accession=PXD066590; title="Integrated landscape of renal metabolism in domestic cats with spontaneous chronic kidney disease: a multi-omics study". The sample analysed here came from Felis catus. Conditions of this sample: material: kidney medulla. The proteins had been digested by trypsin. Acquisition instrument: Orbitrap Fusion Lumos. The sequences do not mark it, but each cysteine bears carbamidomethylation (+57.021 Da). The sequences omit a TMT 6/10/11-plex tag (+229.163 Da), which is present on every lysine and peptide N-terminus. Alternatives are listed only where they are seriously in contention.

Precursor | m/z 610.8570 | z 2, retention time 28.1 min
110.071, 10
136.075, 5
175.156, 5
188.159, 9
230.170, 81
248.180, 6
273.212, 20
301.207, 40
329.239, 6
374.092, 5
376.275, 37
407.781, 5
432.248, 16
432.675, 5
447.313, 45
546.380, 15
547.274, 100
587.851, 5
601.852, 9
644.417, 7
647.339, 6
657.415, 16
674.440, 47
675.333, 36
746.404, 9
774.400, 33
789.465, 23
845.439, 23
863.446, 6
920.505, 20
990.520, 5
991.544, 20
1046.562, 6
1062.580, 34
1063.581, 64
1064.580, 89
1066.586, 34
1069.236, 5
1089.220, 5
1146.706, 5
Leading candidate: AMDQVAK [99%]
Modifications: only the fixed ones
Formula: C47[13C]8H95N11[15N]2O15S
Calculated mass: 1219.7000 Da
Precursor error: -0.5 ppm
Intensity explained: 63%
Cleavages seen: 6 of 6
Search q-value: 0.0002
Taxon: Felis catus
Observed mass: 1219.699 Da
Order not fixed by the main ion series: none
Peak assignments:
| m/z | ion |
|---|---|
| 230.170 | cleaved tag |
| 273.212 | a(1) |
| 301.207 | b(1) |
| 376.275 | y(1) |
| 432.248 | b(2) |
| 447.313 | y(2) |
| 546.380 | y(3) |
| 547.274 | b(3) |
| 601.852 | precursor-18(2+) |
| 647.339 | a(4) |
| 657.415 | y(4)-17 |
| 674.440 | y(4) |
| 675.333 | b(4) |
| 746.404 | a(5) |
| 774.400 | b(5) |
| 789.465 | y(5) |
| 845.439 | b(6) |
| 920.505 | y(6) |